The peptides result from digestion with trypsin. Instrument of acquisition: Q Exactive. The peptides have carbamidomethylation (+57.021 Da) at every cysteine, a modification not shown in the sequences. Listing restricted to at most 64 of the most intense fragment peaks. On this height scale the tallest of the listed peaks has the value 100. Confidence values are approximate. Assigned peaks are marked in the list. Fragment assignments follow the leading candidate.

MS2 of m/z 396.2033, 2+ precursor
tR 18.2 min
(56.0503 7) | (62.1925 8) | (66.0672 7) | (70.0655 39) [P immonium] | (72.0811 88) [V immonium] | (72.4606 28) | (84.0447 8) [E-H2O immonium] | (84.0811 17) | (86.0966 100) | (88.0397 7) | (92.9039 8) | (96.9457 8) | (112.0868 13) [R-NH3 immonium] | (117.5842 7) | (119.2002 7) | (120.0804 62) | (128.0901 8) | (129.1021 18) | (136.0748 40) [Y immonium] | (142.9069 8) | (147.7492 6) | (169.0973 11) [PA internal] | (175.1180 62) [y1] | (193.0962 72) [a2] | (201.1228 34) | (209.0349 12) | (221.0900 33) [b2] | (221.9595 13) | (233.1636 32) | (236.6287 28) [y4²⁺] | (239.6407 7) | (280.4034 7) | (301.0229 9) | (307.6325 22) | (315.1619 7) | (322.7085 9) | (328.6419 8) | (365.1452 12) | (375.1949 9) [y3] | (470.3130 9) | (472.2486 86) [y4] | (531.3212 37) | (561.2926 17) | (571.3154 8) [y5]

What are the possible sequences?
- GYVPAER - very likely

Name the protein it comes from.
DNA-directed RNA polymerase subunit alpha (rpoA, A0A0K2G9L2), residues 152 to 158.

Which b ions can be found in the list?
b2.